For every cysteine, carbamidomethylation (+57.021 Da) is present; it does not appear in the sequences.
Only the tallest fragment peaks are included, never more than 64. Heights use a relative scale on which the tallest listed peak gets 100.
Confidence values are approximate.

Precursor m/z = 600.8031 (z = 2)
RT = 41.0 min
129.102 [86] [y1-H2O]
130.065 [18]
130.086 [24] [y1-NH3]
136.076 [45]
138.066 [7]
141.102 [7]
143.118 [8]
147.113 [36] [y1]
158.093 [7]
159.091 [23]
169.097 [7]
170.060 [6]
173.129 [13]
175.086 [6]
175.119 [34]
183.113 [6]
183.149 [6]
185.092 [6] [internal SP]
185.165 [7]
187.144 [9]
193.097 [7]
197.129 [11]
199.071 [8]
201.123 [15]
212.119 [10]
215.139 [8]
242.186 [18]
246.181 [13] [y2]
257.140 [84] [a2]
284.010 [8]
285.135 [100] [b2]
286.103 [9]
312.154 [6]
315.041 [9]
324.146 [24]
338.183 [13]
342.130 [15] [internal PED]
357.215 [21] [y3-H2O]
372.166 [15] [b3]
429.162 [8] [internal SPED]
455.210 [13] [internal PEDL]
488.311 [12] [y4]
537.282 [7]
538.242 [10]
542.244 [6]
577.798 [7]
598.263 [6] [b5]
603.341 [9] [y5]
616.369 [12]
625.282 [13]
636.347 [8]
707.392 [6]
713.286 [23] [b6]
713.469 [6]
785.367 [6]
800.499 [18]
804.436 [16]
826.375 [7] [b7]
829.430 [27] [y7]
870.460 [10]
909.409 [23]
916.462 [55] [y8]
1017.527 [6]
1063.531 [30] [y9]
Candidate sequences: {"HFSPEDLT[+27.9949]VK": "probable, 90%"}
Modified residues: formylation on T8 | Formula: C54H81N13O18 | Theoretical neutral mass: 1199.5823 Da | Mass error: +7.8 ppm | Explained intensity: 54% | Cleavages seen: 8 of 9 | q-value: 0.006 | From protein: Alpha-crystallin A chain (CRYAA, P02489) | Measured neutral mass: 1199.592 Da | Order not fixed by the main ion series: P4-E5

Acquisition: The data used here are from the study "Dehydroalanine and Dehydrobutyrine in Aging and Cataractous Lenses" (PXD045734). In terms of species, the sample is from Homo sapiens. The sample: material: lens fiber cells; extract: urea-insoluble fraction; lens region: outer nucleus. The peptides result from digestion with trypsin. The measurements used Q Exactive as the mass spectrometer and HCD for fragmentation.